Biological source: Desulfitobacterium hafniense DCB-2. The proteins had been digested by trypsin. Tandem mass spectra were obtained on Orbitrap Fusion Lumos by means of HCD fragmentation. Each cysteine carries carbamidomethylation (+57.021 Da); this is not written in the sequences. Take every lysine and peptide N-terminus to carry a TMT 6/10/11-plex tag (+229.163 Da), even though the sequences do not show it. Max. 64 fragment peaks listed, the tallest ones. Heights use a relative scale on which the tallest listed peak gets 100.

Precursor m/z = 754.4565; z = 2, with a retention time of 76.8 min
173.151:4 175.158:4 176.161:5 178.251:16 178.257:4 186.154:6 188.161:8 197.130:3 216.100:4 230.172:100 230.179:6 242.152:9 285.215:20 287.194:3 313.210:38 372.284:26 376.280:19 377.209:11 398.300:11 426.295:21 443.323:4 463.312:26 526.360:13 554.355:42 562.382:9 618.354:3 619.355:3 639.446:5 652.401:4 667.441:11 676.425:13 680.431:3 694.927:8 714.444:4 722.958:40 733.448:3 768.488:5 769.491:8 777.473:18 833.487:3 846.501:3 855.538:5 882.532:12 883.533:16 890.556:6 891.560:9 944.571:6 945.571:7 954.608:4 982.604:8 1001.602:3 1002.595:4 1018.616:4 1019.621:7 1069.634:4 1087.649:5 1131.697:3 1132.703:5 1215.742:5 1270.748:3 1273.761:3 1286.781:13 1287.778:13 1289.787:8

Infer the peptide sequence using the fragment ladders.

The precursor is at m/z 754.4565, its charge is 2+, and its neutral mass is 1506.898 Da.

y ions read from the C-terminal end; the starting point is water plus a proton (19.018):
y1 376.280: +357.262 = K(+229.16)
y2 463.312: +87.032 = S
y3 562.382: +99.070 = V
y4 676.425: +114.043 = N
y5 777.473: +101.048 = T
y6 890.556: +113.083 = L/I
y7 1018.616: +128.060 = Q
y8 1131.697: +113.081 = L/I
MH+ exceeds the last y ion by 376.21, corresponding to M(+15.99) with the terminal +229.16

The b series goes from the N-terminus, and its starting value is a proton (1.007):
b1 377.209: +376.202 = M(+15.99) with the terminal +229.16
b3 618.354: +241.145 = a gap that may be L/I + Q (this step gives no order)

For the matched peptide, M(ox)IQITNVSK, the calculated mass is 1506.885 Da. Caveat: nothing in these steps tells L from I.

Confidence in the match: 99%
Marked peaks:
m/z 230.172: cleaved tag
m/z 376.280: y1+
m/z 377.209: b1+
m/z 426.295: b2-CH4SO+
m/z 463.312: y2+
m/z 554.355: b3-CH4SO+
m/z 562.382: y3+
m/z 618.354: b3+
m/z 667.441: b4-CH4SO+
m/z 676.425: y4+
m/z 768.488: b5-CH4SO+
m/z 777.473: y5+
m/z 882.532: b6-CH4SO+
m/z 890.556: y6+
m/z 1018.616: y7+
m/z 1131.697: y8+